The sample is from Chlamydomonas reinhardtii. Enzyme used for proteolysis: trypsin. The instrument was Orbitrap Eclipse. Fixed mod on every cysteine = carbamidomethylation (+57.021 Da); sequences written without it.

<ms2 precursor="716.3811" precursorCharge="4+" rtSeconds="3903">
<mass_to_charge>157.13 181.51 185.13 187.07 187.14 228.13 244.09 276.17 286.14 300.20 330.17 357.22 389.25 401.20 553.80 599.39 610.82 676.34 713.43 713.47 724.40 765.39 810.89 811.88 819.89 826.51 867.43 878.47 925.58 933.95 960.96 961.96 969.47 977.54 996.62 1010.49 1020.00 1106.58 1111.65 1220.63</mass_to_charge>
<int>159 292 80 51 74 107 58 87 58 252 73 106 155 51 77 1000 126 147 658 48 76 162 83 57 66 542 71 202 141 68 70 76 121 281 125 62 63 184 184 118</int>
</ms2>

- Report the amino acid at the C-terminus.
  Arginine, i.e. R.

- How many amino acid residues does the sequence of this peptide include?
  The peptide has 27 residues.

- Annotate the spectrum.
  157.13	a2
185.13	b2
187.07	internal GE
228.13	internal LN
244.09	internal EN
276.17	y2
286.14	internal DAV
300.20	y5^2
330.17	internal TID
357.22	y6^2
389.25	y3
401.20	internal GETI
553.80	b11^2
599.39	y5
610.82	b12^2
676.34	b13^2
713.43	y6
765.39	b8
810.89	b16-H2O^2
819.89	b16^2
826.51	y7
867.43	b17-H2O^2
878.47	b9
925.58	y8
933.95	b18^2
960.96	b19-NH3^2
969.47	b19^2
977.54	b10
996.62	y9
1010.49	b20-NH3^2
1106.58	b11
1111.65	y10
1220.63	b12

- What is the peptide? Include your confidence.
  #1 AIEAGHSVLVENMGETIDAVLNPIITR: 99%

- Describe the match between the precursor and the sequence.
  The mass error is -0.1 ppm, as the calculated m/z is 716.3812.

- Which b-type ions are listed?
  b2, b8, b9, b10, b11, b12, b13, b16, b18 and b19.

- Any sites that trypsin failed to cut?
  No missed cleavages.

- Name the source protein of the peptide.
  Dynein alpha chain, flagellar outer arm (ODA11, Q39610), residues 3393 to 3419 (not unique: other genes encoding it, 1).